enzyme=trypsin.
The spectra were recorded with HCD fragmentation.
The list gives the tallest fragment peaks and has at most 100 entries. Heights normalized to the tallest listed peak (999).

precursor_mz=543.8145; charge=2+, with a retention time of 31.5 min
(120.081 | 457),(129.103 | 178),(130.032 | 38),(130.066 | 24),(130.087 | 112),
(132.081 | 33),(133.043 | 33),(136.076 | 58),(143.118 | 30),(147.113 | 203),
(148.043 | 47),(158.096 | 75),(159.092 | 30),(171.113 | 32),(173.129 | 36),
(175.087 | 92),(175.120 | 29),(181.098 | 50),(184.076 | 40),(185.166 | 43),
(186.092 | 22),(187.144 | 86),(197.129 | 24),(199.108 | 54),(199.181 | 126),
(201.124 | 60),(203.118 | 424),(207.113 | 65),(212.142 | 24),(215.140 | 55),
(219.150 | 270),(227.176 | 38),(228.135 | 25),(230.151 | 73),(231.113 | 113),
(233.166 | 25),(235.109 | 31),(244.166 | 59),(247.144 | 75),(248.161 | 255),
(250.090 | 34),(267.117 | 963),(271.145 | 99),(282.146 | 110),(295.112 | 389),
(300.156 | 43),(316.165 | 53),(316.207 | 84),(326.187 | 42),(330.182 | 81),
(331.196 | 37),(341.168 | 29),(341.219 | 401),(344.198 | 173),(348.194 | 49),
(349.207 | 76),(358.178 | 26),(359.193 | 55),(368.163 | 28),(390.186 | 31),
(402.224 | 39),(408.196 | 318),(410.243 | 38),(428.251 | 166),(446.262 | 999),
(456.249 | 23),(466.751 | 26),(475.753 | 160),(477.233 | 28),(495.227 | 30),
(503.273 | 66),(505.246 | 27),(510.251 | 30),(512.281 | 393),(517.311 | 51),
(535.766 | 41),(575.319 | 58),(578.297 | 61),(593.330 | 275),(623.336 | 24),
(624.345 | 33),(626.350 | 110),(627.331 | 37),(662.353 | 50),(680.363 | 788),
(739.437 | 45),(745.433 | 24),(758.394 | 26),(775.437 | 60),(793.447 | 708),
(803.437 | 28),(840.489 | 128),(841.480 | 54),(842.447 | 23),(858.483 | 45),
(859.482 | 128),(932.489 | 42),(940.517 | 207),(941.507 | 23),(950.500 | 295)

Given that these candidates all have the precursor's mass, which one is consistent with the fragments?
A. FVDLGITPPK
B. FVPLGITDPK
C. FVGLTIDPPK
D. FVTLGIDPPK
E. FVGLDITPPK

The answer is D, FVTLGIDPPK.

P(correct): 0.99
Peak assignments:
120.08 imm F
129.10 y1-H2O
130.09 y1-NH3
147.11 y1
219.15 a2
244.17 y2
247.14 b2
330.18 b3-H2O
341.22 y3
348.19 b3
456.25 y4
626.35 y6
739.44 y7
840.49 y8
940.52 b9
Apparently also in the isolation window: M[Oxidation]FLSFPTTK (2+, m/z 544.28): y2 248.16, b2 295.11, y3 349.21, b3 408.20, y4 446.26, b4 495.23, y5 593.33, y6 680.36, y7 793.45